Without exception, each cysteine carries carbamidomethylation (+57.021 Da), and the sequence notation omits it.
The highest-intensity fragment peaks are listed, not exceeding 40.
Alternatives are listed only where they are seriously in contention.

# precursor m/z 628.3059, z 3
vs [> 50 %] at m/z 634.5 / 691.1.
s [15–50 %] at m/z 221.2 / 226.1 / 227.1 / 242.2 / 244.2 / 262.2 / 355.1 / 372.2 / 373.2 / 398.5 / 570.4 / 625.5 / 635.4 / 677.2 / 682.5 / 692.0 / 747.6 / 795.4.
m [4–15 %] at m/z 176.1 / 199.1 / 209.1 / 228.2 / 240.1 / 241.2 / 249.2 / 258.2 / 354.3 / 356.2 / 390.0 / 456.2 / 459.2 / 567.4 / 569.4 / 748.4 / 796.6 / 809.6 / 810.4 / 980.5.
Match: KPFGHNQSQQDILQEN
Certainty: 99%
PTMs: none
Elemental formula: C80H123N25O28
Monoisotopic mass: 1881.8969 Da
Error: -0.6 ppm
Matched intensity: 38%
Measured neutral mass: 1881.896 Da
Cleavage: one end was not made by the enzyme
What each peak is: y2 (262.2) | y3 (390.0) | b2 (226.1) | b3 (373.2) | b5 (567.4) | b11^2 (634.5) | b12^2 (691.1) | b13^2 (747.6) | y3-18 (372.2) | b2-17 (209.1) | b3-18 (355.1)

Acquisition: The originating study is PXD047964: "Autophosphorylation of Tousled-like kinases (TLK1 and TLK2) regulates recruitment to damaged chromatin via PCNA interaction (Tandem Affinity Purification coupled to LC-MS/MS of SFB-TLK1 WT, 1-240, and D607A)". Species of origin: Homo sapiens. Experimental condition: strain: HEK293T; material: cells; treatment: tandem affinity purification with SFB-TLK1 bait; extract: streptavidin and S-protein affinity purified complexes. Proteolysis: trypsin. Instrument used: Orbitrap Fusion Lumos. Fragments were measured at unit resolution, so match them within 0.5 m/z.